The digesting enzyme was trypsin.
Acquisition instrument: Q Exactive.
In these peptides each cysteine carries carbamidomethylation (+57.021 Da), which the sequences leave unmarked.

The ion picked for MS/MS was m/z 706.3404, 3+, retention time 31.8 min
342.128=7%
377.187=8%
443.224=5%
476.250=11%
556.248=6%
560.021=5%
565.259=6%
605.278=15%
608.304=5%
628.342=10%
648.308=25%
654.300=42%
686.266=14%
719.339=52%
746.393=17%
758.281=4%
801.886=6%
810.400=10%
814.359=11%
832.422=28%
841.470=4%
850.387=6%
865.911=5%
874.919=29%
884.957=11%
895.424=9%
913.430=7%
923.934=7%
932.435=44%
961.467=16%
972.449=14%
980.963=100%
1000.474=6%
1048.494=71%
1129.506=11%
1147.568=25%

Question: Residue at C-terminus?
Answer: R, arginine.

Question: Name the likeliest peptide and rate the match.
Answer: GVPDEQTDKVSEINEVDSR - 99%

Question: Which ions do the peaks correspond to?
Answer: 980.96 y17++ | 1048.49 y9 | 719.34 y6 | 932.44 y16++ | 874.92 y15++ | 832.42 y7 | 1147.57 y10 | 961.47 y8 | 686.27 int. PDEQTD | 972.45 y17-NH3++ | 476.25 y4 | 810.40 y14++ | 923.93 y16-NH3++ | 342.13 int. PDE | 801.89 y14-NH3++ | 865.91 y15-H2O++

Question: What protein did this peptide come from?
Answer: NAD kinase 2, chloroplastic (NADK2, Q9C5W3), residues 412 to 430.

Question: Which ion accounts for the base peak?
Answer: The ion y17++ gives the peak at m/z 980.963; it corresponds to the last 17 residues (PDEQTDKVSEINEVDSR), charge 2+.

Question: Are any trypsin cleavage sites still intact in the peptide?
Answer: Missed cleavages: 1; C-terminal to K9.

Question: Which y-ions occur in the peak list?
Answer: y4, y6, y7, y8, y9, y10, y14, y15, y16 and y17.